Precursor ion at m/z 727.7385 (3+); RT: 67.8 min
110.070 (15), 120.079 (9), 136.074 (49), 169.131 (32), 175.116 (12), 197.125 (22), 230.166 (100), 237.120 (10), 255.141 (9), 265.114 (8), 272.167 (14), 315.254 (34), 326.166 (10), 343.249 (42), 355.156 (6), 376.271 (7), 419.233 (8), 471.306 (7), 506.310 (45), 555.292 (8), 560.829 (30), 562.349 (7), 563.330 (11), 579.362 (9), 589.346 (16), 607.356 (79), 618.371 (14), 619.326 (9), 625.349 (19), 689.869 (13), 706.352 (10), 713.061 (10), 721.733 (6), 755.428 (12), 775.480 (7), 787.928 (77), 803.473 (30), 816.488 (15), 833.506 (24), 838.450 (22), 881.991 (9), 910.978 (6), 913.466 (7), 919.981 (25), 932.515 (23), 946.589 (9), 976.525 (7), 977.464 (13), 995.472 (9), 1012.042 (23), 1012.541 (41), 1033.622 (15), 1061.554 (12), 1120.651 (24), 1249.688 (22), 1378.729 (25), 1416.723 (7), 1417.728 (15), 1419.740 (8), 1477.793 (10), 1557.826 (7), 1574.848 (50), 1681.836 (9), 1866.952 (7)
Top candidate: [TMT6plex]-IYTPVEESSIGK[TMT6plex]FPR (0.99)
Modified residues: a TMT 6/10/11-plex tag on the N-terminus and a TMT 6/10/11-plex tag on K12
Elemental formula: C95[13C]8H163N21[15N]2O28
Intensity explained: 80%
Bonds covered: 13 of 14
Protein match: Anaphase-promoting complex subunit 10 (Anapc10, Q8K2H6)
Position in protein: 158-172
Protein's organism: Mus musculus
Neutral mass: 2180.194 Da
Fragment annotation: 175.116: y1 | 272.167: y2 | 419.233: y3 | 833.506: y5 | 946.589: y6 | 1033.622: y7 | 1120.651: y8 | 560.829: y8^2 | 1249.688: y9 | 625.349: y9^2 | 1378.729: y10 | 689.869: y10^2 | 1477.793: y11 | 1574.848: y12 | 787.928: y12^2 | 838.450: y13^2 | 919.981: y14^2 | 343.249: b1 | 506.310: b2 | 607.356: b3 | 803.473: b5 | 932.515: b6 | 1061.554: b7 | 881.991: b12^2 | 255.141: y2-NH3 | 816.488: y5-NH3 | 1557.826: y12-NH3 | 910.978: y14-H2O^2 | 589.346: b3-H2O | 315.254: a1 | 579.362: a3 | 775.480: a5 | 721.733: parent-H2O^3 | 169.131: internal-PV-CO | 197.125: internal-PV | 237.120: internal-YT-CO | 265.114: internal-YT | 326.166: internal-PVE | 562.349: internal-GK[TMT6plex]F | 120.079: immonium F | 136.074: immonium Y | 230.166: tag ion

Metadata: Source species: Mus musculus. Sample details: run type: fraction series; material: striatum; mixed conditions: vehicle + L-dopa and sitagliptin + L-dopa; fraction: fraction 11. Proteins were cut into peptides with trypsin. Instrument: Orbitrap Exploris 240, HCD.